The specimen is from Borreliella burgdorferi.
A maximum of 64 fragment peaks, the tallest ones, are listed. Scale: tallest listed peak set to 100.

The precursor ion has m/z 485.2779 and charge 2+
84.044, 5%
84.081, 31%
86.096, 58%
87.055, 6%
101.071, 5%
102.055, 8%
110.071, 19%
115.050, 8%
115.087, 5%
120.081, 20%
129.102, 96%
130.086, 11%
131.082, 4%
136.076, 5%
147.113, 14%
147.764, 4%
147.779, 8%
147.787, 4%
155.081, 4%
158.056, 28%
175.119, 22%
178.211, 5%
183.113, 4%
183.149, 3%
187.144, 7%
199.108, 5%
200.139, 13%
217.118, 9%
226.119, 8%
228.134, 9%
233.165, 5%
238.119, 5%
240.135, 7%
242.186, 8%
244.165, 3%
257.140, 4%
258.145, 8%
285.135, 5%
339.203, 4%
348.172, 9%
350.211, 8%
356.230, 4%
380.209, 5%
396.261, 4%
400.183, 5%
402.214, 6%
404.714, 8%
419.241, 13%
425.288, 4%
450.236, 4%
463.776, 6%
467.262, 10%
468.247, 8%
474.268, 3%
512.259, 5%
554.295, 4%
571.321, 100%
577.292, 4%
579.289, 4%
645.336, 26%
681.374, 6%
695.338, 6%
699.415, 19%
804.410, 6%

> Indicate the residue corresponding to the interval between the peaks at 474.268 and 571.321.
The separation is 97.053, consistent with proline (P) at residue mass 97.053.

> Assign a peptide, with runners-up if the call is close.
[Acetyl]-DIKPLDAR, probability 0.90

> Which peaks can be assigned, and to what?
84.081 is Imm-K-NH3, 86.096 is Imm-L/I, 175.119 is y1, 350.211 is y6²⁺, 474.268 is y4, 554.295 is y5-NH3, 571.321 is y5, 699.415 is y6